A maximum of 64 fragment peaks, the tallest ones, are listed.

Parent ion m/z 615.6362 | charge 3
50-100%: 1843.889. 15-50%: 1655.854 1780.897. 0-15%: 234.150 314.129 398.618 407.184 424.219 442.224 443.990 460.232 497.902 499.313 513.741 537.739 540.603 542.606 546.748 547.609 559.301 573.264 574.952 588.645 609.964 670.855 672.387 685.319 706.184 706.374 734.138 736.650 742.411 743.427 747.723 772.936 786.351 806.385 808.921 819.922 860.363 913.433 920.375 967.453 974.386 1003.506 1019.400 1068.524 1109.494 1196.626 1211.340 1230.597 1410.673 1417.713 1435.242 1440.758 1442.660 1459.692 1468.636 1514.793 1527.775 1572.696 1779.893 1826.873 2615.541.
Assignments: [(460.23, "y4"), (559.30, "y5"), (672.39, "y6"), (743.43, "y7"), (1440.76, "y12"), (1527.78, "y13"), (1655.85, "y14"), (974.39, "b7"), (806.39, "b13++"), (442.22, "y4-H2O"), (819.92, "y14-NH3++"), (609.96, "prec-NH3+++"), (314.13, "int PES"), (407.18, "int KYD")]
Matches:
1. (ac)-M(ox)QSYKYDKAIVPESK | secure
PTMs: acetylation on the N-terminus and oxidation on M1; Molecular formula: C82H129N19O27S; Precursor error: -8.6 ppm; Share of listed intensity explained: 28%; Backbone bonds with an ion: 9 of 14; Residues whose order the peaks leave open: Y4-D7, P12-E13, S14-K15

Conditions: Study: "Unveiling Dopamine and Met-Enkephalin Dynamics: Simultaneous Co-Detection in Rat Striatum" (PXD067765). Sampled organism(s): Rattus norvegicus. The peptides were analyzed without enzymatic digestion. MS instrument: timsTOF Pro 2.